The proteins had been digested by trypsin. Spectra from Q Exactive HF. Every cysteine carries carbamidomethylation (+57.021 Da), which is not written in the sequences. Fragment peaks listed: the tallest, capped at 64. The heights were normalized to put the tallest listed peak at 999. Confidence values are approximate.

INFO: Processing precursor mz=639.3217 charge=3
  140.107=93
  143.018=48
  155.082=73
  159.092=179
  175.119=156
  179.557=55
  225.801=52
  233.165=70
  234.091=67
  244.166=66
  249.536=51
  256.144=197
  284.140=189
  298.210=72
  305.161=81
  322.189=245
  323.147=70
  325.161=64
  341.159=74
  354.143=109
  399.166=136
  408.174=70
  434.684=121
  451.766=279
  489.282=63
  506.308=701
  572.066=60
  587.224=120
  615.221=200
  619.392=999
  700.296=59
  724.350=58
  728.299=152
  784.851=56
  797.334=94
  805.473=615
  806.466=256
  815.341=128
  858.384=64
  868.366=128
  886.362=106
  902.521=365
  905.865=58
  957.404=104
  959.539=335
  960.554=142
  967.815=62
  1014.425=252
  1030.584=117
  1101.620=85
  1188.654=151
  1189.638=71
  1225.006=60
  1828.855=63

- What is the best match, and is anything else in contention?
  CTTDHISAAGPWLK(prop)FR
Reliability: strong

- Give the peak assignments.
  155.082 internal GP; 159.092 imm(W); 175.119 y1; 234.091 a2; 256.144 internal PW-CO; 284.140 internal PW; 298.210 internal LK(prop); 305.161 y2-NH3; 322.189 y2; 341.159 internal GPW; 354.143 internal TDH; 399.166 b7-H2O++; 408.174 b7++; 434.684 b8-H2O++; 451.766 y6++; 489.282 y3-NH3; 506.308 y3; 587.224 a5; 615.221 b5; 619.392 y4; 728.299 b6; 797.334 b7-H2O; 805.473 y5; 815.341 b7; 868.366 b8-H2O; 886.362 b8; 902.521 y6; 957.404 b9; 959.539 y7; 1014.425 b10; 1030.584 y8; 1101.620 y9; 1188.654 y10

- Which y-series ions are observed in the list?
  y1, y2, y3, y4, y5, y6, y7, y8, y9 and y10.

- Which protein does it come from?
  Aconitate hydratase, mitochondrial (Aco2, Q99KI0), residues 592 to 607.